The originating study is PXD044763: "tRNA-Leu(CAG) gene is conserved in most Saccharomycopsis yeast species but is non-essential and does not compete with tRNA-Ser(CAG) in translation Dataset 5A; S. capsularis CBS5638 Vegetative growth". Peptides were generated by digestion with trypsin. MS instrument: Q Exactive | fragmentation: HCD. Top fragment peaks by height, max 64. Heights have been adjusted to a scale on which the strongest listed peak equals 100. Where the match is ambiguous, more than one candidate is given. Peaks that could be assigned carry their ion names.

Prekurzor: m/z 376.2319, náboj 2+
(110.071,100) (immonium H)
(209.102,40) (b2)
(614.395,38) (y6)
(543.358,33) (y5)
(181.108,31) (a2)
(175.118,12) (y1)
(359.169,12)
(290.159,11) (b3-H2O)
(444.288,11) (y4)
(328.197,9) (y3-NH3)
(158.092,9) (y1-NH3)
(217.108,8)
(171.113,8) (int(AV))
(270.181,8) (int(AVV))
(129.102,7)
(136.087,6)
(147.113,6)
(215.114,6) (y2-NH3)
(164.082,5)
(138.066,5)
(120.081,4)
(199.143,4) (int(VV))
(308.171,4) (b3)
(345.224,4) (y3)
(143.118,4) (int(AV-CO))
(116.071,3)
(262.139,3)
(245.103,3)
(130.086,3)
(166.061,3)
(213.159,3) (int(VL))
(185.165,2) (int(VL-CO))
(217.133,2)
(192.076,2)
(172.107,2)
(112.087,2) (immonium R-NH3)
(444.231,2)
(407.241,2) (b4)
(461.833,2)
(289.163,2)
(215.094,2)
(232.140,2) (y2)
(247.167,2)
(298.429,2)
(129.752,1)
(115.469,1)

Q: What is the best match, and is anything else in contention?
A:
  HAVVLGR - firm

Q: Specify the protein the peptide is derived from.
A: Methenyltetrahydrofolate cyclohydrolase (DASC09_014710, A0AAV5QHI4, Saccharomycopsis crataegensis), residues 164 to 170.

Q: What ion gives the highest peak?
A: m/z 110.071, ion immonium H, the immonium ion of histidine.